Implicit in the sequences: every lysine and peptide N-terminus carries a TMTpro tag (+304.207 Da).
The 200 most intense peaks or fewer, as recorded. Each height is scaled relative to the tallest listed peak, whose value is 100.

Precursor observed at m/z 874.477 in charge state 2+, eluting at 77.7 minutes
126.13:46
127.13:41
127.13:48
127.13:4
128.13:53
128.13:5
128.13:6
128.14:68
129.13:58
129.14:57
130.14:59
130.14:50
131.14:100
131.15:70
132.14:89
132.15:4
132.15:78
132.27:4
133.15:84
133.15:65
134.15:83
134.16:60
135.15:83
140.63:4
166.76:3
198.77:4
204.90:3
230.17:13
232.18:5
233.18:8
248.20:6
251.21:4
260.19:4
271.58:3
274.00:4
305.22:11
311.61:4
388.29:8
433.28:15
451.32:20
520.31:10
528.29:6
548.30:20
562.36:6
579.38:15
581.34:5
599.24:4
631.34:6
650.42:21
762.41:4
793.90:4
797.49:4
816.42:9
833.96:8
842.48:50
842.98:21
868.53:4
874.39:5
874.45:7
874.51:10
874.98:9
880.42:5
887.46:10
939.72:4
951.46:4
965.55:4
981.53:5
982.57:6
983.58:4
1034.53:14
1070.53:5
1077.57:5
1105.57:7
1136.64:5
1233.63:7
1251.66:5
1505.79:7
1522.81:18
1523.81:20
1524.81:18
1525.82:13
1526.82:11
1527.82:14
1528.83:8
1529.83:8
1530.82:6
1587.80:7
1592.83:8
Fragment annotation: 451.32: y1+ +K, 579.38: y2+ +Q, 650.42: y3+ +A, 797.49: y4+ +F, 868.53: y5+ +A, 982.57: y6+ +N, 433.28: b1+ +Q, 548.30: b2+ +D, 880.42: b5+ +M(ox)AN, 951.46: b6+ +A, 562.36: y2-NH3+, 965.55: y6-NH3+, 1136.64: y8-CH4SO+, 631.34: b3-CH4SO+, 816.42: b5-CH4SO+, 887.46: b6-CH4SO+, 1034.53: b7-CH4SO+, 1105.57: b8-CH4SO+, 1233.63: b9-CH4SO+, 520.31: a2+, 842.48: precursor-CH4SO++, 305.22: cleaved tag, 126.13: reporter ion, 127.13: reporter ion, 127.13: reporter ion, 127.13: reporter ion, 128.13: reporter ion, 128.13: reporter ion, 128.13: reporter ion, 128.14: reporter ion, 129.13: reporter ion, 129.14: reporter ion, 130.14: reporter ion, 130.14: reporter ion, 131.14: reporter ion, 131.15: reporter ion, 132.14: reporter ion, 132.15: reporter ion, 132.15: reporter ion, 133.15: reporter ion, 133.15: reporter ion, 134.15: reporter ion, 134.16: reporter ion, 135.15: reporter ion, 842.98: precursor-CH4SO++ isotope, 983.58: y6+ isotope
Peptide: QDM(ox)ANAFAQK, very strong, 99%
PTMs: oxidation on M3
Formula: C63[13C]14H124N16[15N]4O23S
Monoisotopic mass: 1746.9220 Da
Intensity explained: 83%
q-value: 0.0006
Order not fixed by the main ion series: M3-A4

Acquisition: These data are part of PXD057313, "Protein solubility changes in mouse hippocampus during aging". The origin of the sample is Mus musculus. Sample conditions: run type: fraction series; material: hippocampus; fraction: 1. Proteolysis: trypsin. Instrument: Orbitrap Exploris 480, HCD.